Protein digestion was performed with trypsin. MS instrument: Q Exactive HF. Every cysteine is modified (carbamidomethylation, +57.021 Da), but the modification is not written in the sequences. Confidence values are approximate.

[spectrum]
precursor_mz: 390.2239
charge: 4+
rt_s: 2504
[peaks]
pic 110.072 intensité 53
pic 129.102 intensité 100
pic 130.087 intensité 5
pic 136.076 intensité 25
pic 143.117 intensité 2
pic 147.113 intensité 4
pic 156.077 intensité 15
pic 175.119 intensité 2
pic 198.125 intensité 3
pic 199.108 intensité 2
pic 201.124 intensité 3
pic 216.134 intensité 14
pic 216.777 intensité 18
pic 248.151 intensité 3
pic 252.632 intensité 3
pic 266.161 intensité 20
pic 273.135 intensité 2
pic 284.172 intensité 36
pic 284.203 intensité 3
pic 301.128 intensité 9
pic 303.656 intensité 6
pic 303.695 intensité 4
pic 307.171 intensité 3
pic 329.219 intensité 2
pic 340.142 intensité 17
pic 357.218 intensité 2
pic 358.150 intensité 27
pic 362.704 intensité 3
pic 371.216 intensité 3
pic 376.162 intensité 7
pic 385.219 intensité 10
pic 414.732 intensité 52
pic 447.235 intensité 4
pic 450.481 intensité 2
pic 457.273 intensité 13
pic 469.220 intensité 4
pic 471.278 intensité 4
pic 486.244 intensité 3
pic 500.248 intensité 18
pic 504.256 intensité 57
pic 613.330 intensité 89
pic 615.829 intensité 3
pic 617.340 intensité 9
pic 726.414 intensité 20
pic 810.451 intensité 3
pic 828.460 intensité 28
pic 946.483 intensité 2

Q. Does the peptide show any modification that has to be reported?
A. No, nothing to report.

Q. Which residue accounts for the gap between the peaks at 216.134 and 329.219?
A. A gap of 113.085 fits leucine or isoleucine (L/I), residue mass 113.084.

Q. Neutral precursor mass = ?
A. (m/z − 1.00728) × 4 = 1556.866 Da.

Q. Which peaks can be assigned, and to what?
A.
y1 +K 147.113
y2 +H 284.172
y3 +Y 447.235
y4 +G 504.256
y4 2+ 252.632
y5 +L 617.340
b2 +SK 216.134
b3 +L 329.219
b6 2+ +DRI 357.218
b7 +D 828.460
b7 2+ 414.732
b8 2+ +I 471.278
b10 3+ +LG 371.216
y1-H2O 129.102
y1-NH3 130.087
y2-H2O 266.161
y4-H2O 486.244
b2-H2O 198.125
b2-NH3 199.108
b7-H2O 810.451
YH-CO internal 273.135
YH internal 301.128
GYH internal 358.150
LDR internal 385.219
DRID internal 500.248
immonium H 110.072
immonium Y 136.076

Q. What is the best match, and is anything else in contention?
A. SKLDRIDILGYHK
Assignment confidence: 99%
Not ruled out: nothing close

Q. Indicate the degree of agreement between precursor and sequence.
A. Theoretical m/z 390.2241; mass error -0.6 ppm.

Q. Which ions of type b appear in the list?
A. b2, b3, b6, b7, b8 and b10.